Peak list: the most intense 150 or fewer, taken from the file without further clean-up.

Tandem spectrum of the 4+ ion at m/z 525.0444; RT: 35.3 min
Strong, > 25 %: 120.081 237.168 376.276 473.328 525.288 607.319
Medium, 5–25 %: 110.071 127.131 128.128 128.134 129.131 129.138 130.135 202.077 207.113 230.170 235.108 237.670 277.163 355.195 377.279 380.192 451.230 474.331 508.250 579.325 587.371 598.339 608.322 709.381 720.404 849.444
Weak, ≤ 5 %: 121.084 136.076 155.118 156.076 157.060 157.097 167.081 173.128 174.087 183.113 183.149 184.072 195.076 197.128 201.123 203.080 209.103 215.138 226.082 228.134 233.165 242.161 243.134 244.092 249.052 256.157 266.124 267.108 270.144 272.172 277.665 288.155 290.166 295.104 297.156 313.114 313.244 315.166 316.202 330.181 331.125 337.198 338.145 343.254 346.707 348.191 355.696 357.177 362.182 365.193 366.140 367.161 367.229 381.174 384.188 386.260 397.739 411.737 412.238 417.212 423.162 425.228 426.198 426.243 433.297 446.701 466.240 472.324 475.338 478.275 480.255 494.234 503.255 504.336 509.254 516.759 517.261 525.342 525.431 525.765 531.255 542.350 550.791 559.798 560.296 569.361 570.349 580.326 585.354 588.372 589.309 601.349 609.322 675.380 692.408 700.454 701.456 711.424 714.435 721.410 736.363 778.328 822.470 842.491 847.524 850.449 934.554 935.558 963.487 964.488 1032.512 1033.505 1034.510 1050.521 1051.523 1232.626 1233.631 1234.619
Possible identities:
  LEHAGVIENSISFLNPK[TMT6plex]	99%
Modifications: a TMT 6/10/11-plex tag on K17
Calculated monoisotopic mass: 2096.1469 Da
Precursor error: +0.8 ppm
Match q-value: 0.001
Order taken from the database: L1-E2
Fragment annotation: 110.071 (immonium H), 120.081 (immonium F), 121.084 (immonium F 13C), 127.131 (reporter ion), 128.128 (reporter ion), 128.134 (reporter ion), 129.131 (reporter ion), 129.138 (reporter ion), 130.135 (reporter ion), 157.097 (internal-GV), 173.128 (internal-SI-CO), 183.113 (internal-SI-H2O), 201.123 (internal-SI), 207.113 (internal-SF-CO), 209.103 (internal-HA), 215.138 (a2), 226.082 (internal-EN-H2O), 228.134 (internal-LN), 230.170 (cleaved tag), 235.108 (internal-SF), 237.168 (y2++), 237.670 (y2++ 13C), 243.134 (b2), 244.092 (internal-EN), 266.124 (internal-HAG), 267.108 (internal-EH), 270.144 (internal-SIS-H2O), 288.155 (internal-SIS), 297.156 (internal-NSI-H2O), 313.114 (internal-ENS-H2O), 315.166 (internal-NSI), 330.181 (internal-ISF-H2O), 331.125 (internal-ENS), 338.145 (internal-EHA), 348.191 (internal-ISF), 357.177 (internal-IEN), 362.182 (b3-H2O), 365.193 (internal-HAGV), 376.276 (y1), 377.279 (y1 13C), 380.192 (b3), 425.228 (b8++), 451.230 (b4), 473.328 (y2), 474.331 (y2 13C), 475.338 (y2 13C2), 480.255 (a5), 508.250 (b5), 509.254 (b5 13C), 516.759 (b10-H2O++), 517.261 (b10-H2O++ 13C), 569.361 (y3-H2O), 570.349 (y3-NH3), 579.325 (a6), 580.326 (a6 13C), 587.371 (y3), 588.372 (y3 13C), 589.309 (b6-H2O), 607.319 (b6), 608.322 (b6 13C), 609.322 (b6 13C2), 692.408 (a7), 700.454 (y4), 701.456 (y4 13C), 720.404 (b7), 721.410 (b7 13C), 847.524 (y5), 849.444 (b8), 850.449 (b8 13C), 934.554 (y6), 935.558 (y6 13C), 963.487 (b9), 964.488 (b9 13C), 1032.512 (b10-H2O), 1050.521 (b10), 1051.523 (b10 13C), 1232.626 (b12-H2O), 1233.631 (b12-H2O 13C)

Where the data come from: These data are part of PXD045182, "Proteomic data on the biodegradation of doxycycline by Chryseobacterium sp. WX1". Sample from Chryseobacterium sp. P567. Digestion enzyme: trypsin. Mass spectrometer Orbitrap Exploris 480, fragmentation HCD.